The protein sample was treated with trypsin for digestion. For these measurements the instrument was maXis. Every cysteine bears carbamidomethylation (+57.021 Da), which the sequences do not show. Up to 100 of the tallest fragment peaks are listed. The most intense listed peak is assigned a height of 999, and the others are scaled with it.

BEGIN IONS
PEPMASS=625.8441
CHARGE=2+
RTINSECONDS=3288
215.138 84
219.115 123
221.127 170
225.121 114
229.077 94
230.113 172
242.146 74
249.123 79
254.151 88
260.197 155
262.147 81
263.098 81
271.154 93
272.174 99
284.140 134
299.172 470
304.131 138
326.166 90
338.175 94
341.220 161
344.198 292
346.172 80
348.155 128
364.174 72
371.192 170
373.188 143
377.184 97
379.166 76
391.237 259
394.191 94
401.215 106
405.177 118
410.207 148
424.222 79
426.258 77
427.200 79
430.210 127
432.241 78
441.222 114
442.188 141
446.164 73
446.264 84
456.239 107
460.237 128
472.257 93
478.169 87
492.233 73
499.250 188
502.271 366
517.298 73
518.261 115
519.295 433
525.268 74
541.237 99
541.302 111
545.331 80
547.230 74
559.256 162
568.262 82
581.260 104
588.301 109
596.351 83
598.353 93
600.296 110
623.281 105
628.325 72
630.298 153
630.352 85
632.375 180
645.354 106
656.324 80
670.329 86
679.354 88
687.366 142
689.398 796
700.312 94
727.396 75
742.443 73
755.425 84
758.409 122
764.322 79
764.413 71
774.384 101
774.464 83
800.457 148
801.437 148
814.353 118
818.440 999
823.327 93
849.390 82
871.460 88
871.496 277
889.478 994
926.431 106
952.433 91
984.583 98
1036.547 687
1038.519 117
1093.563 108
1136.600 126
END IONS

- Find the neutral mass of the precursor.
  The neutral mass is 1249.674 Da, from (m/z − 1.00728) × 2.

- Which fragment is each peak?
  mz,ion
260.197,y2 +LK
391.237,y3 +M
519.295,y4 +Q
632.375,y5 +I
689.398,y6 +G
818.440,y7 +E
889.478,y8 +A
1036.547,y9 +F
215.138,b2 +LT
502.271,y4-NH3
401.215,y7-NH3^2+
871.460,y8-H2O
344.198,b3-H2O
299.172,GIQ internal
348.155,FAE internal
371.192,AEGI internal
373.188,IQM internal
405.177,FAEG internal
430.210,GIQM internal

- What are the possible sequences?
  LTFAEGIQMLK
Match probability: 99%

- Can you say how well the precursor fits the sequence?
  Theoretical m/z 625.8443; mass error -0.3 ppm.

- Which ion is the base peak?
  The ion at m/z 818.440 is y7, corresponding to the last 7 residues (EGIQMLK), charge 1+.

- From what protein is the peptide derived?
  Aspartate--tRNA ligase 1, cytoplasmic (At4g26870, Q8H104), residues 377 to 387 (other genes whose proteins hold it: 2).

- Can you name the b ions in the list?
  b2.